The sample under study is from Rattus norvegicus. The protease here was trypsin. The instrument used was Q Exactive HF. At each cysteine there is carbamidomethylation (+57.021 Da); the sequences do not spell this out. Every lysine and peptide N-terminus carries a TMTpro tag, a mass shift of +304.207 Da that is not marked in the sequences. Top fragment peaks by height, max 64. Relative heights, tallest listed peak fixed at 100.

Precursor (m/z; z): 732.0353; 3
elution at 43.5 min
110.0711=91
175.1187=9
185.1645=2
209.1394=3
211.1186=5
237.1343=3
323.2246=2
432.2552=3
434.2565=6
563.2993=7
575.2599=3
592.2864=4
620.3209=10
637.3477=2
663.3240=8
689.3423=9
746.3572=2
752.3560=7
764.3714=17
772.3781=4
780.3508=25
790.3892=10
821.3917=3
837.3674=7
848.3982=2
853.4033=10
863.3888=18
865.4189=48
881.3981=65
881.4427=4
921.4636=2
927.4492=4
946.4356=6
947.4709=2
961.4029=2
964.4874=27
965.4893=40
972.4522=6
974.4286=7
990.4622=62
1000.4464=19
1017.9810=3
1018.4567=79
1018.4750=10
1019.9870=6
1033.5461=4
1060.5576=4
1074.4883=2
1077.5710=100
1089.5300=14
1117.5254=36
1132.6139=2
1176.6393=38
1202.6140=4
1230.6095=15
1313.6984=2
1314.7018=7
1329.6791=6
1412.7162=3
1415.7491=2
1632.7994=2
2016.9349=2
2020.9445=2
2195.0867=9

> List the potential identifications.
EEGCTHVIVTTACGSLR - confident

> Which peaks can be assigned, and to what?
y1 = 175.1187 | y4 = 432.2552 | y5 = 592.2864 | y6 = 663.3240 | y7 = 764.3714 | y8 = 865.4189 | y9 = 964.4874 | y10 = 1077.5710 | y11 = 1176.6393 | y12 = 1313.6984 | b1 = 434.2565 | b2 = 563.2993 | b3 = 620.3209 | b4 = 780.3508 | b5 = 881.3981 | b6 = 1018.4567 | b7 = 1117.5254 | b8 = 1230.6095 | b9 = 1329.6791 | y5-17 = 575.2599 | y7-18 = 746.3572 | y8-17 = 848.3982 | b5-18 = 863.3888 | b6-18 = 1000.4464 | b10-18 = 1412.7162 | a4 = 752.3560 | a5 = 853.4033 | a6 = 990.4622 | a7 = 1089.5300 | a8 = 1202.6140 | internal-HV-28 = 209.1394 | internal-HV = 237.1343 | immonium H = 110.0711

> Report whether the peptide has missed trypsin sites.
No site was missed.

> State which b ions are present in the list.
b1, b2, b3, b4, b5, b6, b7, b8 and b9.

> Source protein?
S-methyl-5'-thioadenosine phosphorylase (Mtap, A0A0G2K583), residues 83 to 99.

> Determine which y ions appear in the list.
y1, y4, y5, y6, y7, y8, y9, y10, y11 and y12.